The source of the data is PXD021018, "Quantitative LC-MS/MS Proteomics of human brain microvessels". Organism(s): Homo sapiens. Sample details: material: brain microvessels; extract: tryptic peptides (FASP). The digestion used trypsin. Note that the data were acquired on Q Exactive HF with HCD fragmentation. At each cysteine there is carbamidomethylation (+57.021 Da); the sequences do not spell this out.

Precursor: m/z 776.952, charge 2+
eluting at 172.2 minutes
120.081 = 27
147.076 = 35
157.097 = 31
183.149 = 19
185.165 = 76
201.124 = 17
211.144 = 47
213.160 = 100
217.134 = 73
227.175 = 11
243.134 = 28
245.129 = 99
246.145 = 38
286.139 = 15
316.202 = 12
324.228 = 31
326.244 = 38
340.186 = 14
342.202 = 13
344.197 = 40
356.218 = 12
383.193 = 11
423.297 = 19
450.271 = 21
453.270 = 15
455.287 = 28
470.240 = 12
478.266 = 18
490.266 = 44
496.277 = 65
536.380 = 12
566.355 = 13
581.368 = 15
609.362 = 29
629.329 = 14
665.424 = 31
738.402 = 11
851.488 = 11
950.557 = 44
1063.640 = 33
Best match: VILEPLIGDLPFVGA [secure, 99%]
Modifications: none | Backbone bonds with an ion: 8 of 14 | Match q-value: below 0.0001 | Species: Homo sapiens | Precursor neutral mass: 1551.889 Da | Specificity: one end was not made by the enzyme
Assigned peaks:
  213.160 b2
  245.129 internal PF
  185.165 a2
  217.134 internal PF-CO
  496.277 internal PLIGD
  211.144 internal PL
  950.557 b9
  490.266 y5
  344.197 internal PFV
  246.145 y3
  326.244 b3
  147.076 y2
  1063.640 b10
  157.097 internal VG
  324.228 internal PLI
  665.424 b6
  609.362 internal PLIGDL
  243.134 internal LE
  455.287 b4
  120.081 imm. F
  183.149 internal PL-CO
  286.139 internal IGD
  453.270 internal ILEP
  340.186 internal LEP
  356.218 internal ILE
  383.193 internal GDLP
  227.175 internal IL